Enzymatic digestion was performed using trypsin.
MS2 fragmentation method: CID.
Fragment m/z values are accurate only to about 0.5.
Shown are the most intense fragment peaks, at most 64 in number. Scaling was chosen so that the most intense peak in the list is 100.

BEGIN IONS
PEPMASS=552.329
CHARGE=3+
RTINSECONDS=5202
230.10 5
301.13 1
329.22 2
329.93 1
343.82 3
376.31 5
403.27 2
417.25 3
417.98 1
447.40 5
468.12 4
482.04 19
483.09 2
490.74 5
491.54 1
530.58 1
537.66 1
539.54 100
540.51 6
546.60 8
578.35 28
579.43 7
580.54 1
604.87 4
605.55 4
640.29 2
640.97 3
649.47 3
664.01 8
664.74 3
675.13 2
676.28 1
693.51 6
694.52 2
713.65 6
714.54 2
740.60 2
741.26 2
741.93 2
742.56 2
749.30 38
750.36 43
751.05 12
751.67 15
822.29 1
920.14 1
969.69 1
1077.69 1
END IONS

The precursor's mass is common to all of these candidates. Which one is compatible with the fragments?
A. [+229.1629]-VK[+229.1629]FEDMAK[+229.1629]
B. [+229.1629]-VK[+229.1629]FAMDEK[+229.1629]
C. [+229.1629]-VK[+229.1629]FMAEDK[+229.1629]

It's A: [+229.1629]-VK[+229.1629]FEDMAK[+229.1629]. Matches (b and y ions) = 15 for A, 9 for B and 10 for C.

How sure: 99%
Fragment ions: 329.22 -> b1; 343.82 -> b2^2; 376.31 -> y1; 417.25 -> b3^2; 447.40 -> y2; 482.04 -> b4^2; 539.54 -> b5^2; 546.60 -> parent-H2O^3; 578.35 -> y3; 579.43 -> y3 iso1; 604.87 -> b6^2; 664.01 -> y7^2; 693.51 -> y4; 694.52 -> y4 iso1; 1077.69 -> b5